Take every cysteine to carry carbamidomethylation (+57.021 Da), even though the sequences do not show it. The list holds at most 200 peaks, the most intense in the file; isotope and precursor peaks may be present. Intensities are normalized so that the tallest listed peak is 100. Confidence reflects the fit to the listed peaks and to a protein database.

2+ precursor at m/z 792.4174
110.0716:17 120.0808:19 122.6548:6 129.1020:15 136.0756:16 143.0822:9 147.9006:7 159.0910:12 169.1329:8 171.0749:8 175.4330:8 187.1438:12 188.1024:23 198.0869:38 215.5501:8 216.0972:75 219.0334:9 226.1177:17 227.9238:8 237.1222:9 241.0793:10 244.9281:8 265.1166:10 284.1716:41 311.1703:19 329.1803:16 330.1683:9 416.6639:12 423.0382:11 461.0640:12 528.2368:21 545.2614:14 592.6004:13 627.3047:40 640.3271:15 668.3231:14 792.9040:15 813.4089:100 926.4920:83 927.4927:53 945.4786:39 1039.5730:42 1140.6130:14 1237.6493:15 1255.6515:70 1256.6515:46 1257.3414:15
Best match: NTIDTLLSVVEDHK
Confidence: confident
Modified residues: none
Elemental formula: C68H114N18O25
Monoisotopic mass: 1582.8203 Da
Precursor error: -0.0 ppm
Intensity explained: 70%
From protein: Importin-7 (IPO7, O95373)
Residues: 613-626
Organism: Homo sapiens
Measured neutral mass: 1582.820 Da
Explained peaks:
813.4089 → y7
926.4920 → y8
216.0972 → b2
1255.6515 → y11
927.4927 → y8 M+1
1256.6515 → y11 M+1
1039.5730 → y9
284.1716 → y2
627.3047 → y5
198.0869 → b2-H2O
188.1024 → a2
528.2368 → y4
311.1703 → b3-H2O
110.0716 → immonium H
329.1803 → b3
129.1020 → y1-H2O
1237.6493 → y11-H2O
640.3271 → b6-H2O
545.2614 → b5
1140.6130 → y10

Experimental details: Sample species: Homo sapiens. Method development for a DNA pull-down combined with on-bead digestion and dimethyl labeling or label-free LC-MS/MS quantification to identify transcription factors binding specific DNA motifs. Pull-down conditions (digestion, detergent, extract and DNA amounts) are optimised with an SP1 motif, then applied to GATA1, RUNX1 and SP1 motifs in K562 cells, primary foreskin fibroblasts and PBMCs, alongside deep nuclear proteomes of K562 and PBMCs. Sample conditions: strain: K562; treatment: none (nuclear proteome); extract: nuclear extract, FASP digest; method: label-free, SAX fractionation; fraction: SAX pH 4. The spectra were recorded with HCD fragmentation.